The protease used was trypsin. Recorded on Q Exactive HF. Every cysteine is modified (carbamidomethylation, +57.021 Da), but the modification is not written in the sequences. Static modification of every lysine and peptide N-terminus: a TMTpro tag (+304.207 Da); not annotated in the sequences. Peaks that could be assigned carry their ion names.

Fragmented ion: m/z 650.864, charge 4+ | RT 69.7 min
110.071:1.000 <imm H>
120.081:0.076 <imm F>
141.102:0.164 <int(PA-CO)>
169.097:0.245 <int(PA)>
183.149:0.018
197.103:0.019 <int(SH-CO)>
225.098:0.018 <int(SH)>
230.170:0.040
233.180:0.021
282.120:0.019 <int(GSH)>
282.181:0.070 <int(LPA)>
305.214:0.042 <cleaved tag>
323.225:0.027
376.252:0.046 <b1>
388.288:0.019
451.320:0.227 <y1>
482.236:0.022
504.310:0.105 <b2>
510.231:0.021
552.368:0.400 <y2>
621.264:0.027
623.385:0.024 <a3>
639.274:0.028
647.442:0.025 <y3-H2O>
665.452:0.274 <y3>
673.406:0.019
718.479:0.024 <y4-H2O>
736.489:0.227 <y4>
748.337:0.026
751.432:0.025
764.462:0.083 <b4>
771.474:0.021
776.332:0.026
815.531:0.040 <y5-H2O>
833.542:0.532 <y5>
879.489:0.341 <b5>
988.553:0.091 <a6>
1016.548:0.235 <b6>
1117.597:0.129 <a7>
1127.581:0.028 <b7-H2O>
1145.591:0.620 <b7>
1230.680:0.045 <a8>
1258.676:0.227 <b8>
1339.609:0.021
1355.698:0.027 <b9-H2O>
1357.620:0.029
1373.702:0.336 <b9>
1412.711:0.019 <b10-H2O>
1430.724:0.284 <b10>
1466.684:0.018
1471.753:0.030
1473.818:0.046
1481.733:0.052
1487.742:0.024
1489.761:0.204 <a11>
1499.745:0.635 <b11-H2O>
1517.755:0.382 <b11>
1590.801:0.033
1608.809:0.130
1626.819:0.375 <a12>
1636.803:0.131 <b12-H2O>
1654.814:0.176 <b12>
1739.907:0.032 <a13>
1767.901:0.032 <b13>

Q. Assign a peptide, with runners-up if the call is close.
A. AQFLDHEIDGSHLPALTK 99%

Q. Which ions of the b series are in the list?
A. b1, b2, b4, b5, b6, b7, b8, b9, b10, b11, b12 and b13.

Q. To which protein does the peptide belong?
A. SH3 and multiple ankyrin repeat domains protein 1 (Shank1, Q9WV48), residues 2123 to 2140.

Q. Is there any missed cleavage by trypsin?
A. No site was missed.

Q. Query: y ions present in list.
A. y1, y2, y3, y4 and y5.